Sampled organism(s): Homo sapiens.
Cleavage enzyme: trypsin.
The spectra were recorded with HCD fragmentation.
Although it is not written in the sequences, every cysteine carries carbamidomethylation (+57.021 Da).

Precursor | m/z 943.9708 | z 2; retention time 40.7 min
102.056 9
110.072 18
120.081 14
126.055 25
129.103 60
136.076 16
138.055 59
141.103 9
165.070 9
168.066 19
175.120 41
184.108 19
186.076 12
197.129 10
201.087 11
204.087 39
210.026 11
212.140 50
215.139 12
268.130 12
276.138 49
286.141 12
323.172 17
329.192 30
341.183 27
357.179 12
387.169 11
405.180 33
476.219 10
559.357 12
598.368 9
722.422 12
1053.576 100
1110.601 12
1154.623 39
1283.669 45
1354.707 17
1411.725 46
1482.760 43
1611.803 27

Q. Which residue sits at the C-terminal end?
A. R (arginine).

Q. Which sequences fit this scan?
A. M[+15.9949]KEAGAETPSFYSALLR
Chance of being right: 99%

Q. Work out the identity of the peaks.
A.
mz,ion
102.06,imm. E
120.08,imm. F
136.08,imm. Y
175.12,y1
201.09,int. EA
212.14,b2-CH4SO
268.13,int. TPS-H2O
276.14,b2
286.14,int. TPS
341.18,b3-CH4SO
387.17,b3-H2O
405.18,b3
476.22,b4
559.36,y5
722.42,y6
1053.58,y9
1154.62,y10
1283.67,y11
1354.71,y12
1411.73,y13
1482.76,y14
1611.80,y15

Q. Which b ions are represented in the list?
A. b2, b3 and b4.

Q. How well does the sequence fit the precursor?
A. Since the calculated m/z is 943.9695, the error works out to +1.4 ppm.

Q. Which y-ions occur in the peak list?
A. y1, y5, y6, y9, y10, y11, y12, y13, y14 and y15.